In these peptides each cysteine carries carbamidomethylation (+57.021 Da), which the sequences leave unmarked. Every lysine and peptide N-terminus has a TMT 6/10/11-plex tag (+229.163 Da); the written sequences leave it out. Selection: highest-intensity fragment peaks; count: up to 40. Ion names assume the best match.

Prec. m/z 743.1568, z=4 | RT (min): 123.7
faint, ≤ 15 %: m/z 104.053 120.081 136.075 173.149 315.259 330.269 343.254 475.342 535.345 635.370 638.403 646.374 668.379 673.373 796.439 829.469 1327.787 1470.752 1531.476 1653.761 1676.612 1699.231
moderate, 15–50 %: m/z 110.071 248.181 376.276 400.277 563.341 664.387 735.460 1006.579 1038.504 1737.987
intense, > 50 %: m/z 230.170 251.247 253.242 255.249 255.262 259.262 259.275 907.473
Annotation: 376.276 (y1 +K), 668.379 (y3 +YE), 796.439 (y4 +Q), 1006.579 (y6 +PI), 1737.987 (y11), 343.254 (b1 +I), 400.277 (b2 +G), 563.341 (b3 +Y), 664.387 (b4 +T), 907.473 (b6 +QD), 1038.504 (b7 +M), 646.374 (b4-H2O), 315.259 (a1), 535.345 (a3), 635.370 (internal-GGYK), 104.053 (immonium M), 136.075 (immonium Y), 230.170 (whole tag)
Possible sequences:
* IGYTQDMPPPGGYKPIQYEK	confident, 99%
Theoretical neutral mass: 2968.5977 Da | Error: +0.1 ppm | Cleavages seen: 11 of 19 | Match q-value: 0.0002 | From protein: NADH dehydrogenase [ubiquinone] 1 alpha subcomplex subunit 13 (MGAL_10B012297, A0A8B6CUD5) | Location: 4-23 | Species: Mytilus galloprovincialis | Precursor neutral mass: 2968.598 Da

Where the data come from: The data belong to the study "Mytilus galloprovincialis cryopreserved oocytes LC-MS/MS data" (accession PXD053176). Species sampled: Mytilus galloprovincialis. The protein sample was treated with trypsin for digestion. Acquired on LTQ Orbitrap Elite.